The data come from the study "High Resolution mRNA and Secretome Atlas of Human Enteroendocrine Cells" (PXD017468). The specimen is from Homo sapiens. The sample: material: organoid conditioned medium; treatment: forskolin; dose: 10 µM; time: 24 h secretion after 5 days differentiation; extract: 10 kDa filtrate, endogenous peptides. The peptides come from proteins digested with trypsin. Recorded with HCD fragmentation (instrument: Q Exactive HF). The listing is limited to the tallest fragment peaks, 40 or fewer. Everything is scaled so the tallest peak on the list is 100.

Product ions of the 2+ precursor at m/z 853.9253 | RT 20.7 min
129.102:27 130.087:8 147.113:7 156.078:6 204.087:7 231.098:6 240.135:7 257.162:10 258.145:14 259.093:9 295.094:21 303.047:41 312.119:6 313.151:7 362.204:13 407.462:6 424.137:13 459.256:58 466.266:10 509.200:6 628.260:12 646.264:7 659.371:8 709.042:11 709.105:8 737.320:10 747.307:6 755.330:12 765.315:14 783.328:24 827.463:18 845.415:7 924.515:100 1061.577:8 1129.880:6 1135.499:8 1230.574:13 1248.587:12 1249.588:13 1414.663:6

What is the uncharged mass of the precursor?
First m/z − 1.00728, then × 2: 1705.836 Da.

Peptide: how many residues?
The peptide is 16 residues long.

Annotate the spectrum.
147.11 (y1) | 362.20 (y3) | 459.26 (y4) | 659.37 (y6) | 827.46 (y8) | 924.52 (y9) | 1061.58 (y10) | 259.09 (b2) | 646.26 (b6) | 783.33 (b7) | 1135.50 (b11) | 1248.59 (b12) | 129.10 (y1-H2O) | 130.09 (y1-NH3) | 257.16 (y2-H2O) | 258.15 (y2-NH3) | 312.12 (b3-H2O) | 628.26 (b6-H2O) | 765.32 (b7-H2O) | 1230.57 (b12-H2O) | 1414.66 (b14-H2O) | 231.10 (a2) | 755.33 (a7) | 845.42 (precursor-NH3 2+) | 313.15 (internal PSQ) | 466.27 (internal PPASL) | 1249.59 (b12 isotope)

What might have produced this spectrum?
EEATNTHPPASLPSQK
Match confidence: 99%

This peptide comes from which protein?
Chromogranin-A (CHGA, P10645), residues 178 to 193.

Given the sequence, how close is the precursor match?
The deviation from the calculated m/z of 853.9208 is +5.2 ppm.

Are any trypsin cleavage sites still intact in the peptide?
It has none.